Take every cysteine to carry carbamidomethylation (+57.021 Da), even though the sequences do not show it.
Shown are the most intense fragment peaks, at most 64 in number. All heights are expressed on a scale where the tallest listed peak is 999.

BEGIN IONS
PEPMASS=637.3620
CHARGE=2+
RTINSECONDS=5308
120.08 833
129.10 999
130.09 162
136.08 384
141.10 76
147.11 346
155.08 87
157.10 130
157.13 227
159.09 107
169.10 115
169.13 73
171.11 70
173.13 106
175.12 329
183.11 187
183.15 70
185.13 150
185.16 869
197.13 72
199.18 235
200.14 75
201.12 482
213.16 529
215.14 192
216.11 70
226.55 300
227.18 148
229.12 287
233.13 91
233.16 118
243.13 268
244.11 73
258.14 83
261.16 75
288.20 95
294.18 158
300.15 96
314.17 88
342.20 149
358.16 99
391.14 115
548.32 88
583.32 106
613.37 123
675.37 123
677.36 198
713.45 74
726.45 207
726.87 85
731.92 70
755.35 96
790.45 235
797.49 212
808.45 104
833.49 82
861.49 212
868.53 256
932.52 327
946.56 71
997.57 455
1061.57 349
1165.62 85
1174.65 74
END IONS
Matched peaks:
ion	m/z
y1	175.12
y2	288.20
y4	548.32
y5	677.36
y6	790.45
y7	861.49
y8	932.52
y9	1061.57
y10	1174.65
b2	213.16
b3	342.20
y5-CH4SO	613.37
y6-CH4SO	726.45
y7-CH4SO	797.49
y9-CH4SO	997.57
a2	185.16
int. LEA	314.17
Interpretation: VLEAALEM(+15.99)ILR [near certain]
Modified residues: oxidation on M8 | Formula: C56H100N14O17S | Monoisotopic mass: 1272.7112 Da | Mass error: -1.3 ppm | Share of listed intensity explained: 35% | Taxon: Fervidobacterium pennivorans

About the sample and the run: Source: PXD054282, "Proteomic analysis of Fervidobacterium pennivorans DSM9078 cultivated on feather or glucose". organism=Fervidobacterium pennivorans DSM 9078. Sample details: strain: DSM 9078; genome: CP003260. The digestion used trypsin. Spectrometer: Orbitrap Exploris 480.